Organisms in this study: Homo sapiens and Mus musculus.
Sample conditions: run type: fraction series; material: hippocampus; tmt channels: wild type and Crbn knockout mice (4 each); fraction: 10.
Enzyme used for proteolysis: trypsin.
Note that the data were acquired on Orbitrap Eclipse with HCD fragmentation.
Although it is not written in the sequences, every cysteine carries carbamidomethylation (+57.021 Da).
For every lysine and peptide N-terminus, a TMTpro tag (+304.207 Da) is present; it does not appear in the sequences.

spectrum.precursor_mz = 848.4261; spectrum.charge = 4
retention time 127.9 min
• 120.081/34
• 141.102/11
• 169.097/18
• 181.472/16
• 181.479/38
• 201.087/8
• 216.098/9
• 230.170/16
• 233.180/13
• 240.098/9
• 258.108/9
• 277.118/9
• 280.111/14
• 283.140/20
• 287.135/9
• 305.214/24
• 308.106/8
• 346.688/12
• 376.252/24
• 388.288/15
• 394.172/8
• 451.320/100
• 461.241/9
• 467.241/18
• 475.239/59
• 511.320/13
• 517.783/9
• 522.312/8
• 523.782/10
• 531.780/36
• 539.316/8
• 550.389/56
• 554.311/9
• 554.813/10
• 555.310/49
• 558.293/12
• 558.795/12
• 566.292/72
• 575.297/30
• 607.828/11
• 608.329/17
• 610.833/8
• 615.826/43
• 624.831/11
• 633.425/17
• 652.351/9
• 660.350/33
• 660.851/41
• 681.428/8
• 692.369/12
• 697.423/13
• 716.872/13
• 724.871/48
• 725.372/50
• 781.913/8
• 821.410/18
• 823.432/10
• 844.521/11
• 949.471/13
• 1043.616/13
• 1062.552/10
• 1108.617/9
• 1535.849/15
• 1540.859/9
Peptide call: AYH(+15.99)EQLSVAEITNACFEPANQM(+15.99)VK (60%); or another sequence or form (40%)
Observed mass: 3389.675 Da
Identified fragments:
• 120.081/34 imm(F)
• 141.102/11 internal PA-CO
• 169.097/18 internal PA
• 181.472/16 ?
• 181.479/38 ?
• 201.087/8 internal AE
• 216.098/9 internal TN
• 230.170/16 ?
• 233.180/13 ?
• 240.098/9 internal EQ-H2O
• 258.108/9 internal EQ
• 277.118/9 internal FE
• 280.111/14 internal CF-CO
• 283.140/20 internal PAN
• 287.135/9 internal TNA
• 305.214/24 tag ion
• 308.106/8 internal CF
• 346.688/12 b3++
• 376.252/24 b1
• 388.288/15 ?
• 394.172/8 ?
• 451.320/100 y1
• 461.241/9 ?
• 467.241/18 ?
• 475.239/59 b5++
• 511.320/13 a2
• 517.783/9 ?
• 522.312/8 y7-CH4SO++
• 523.782/10 ?
• 531.780/36 b6++
• 539.316/8 b2
• 550.389/56 y2
• 554.311/9 y7++
• 554.813/10 y7++ iso1
• 555.310/49 ?
• 558.293/12 ?
• 558.795/12 ?
• 566.292/72 b7-H2O++
• 575.297/30 b7++
• 607.828/11 ?
• 608.329/17 ?
• 610.833/8 ?
• 615.826/43 b8-H2O++
• 624.831/11 b8++
• 633.425/17 y3-CH4SO
• 652.351/9 ?
• 660.350/33 b9++
• 660.851/41 b9++ iso1
• 681.428/8 ?
• 692.369/12 b3
• 697.423/13 y3
• 716.872/13 ?
• 724.871/48 b10++
• 725.372/50 b10++ iso1
• 781.913/8 ?
• 821.410/18 b4
• 823.432/10 ?
• 844.521/11 ?
• 949.471/13 b5
• 1043.616/13 y7-CH4SO
• 1062.552/10 b6
• 1108.617/9 ?
• 1535.849/15 ?
• 1540.859/9 ?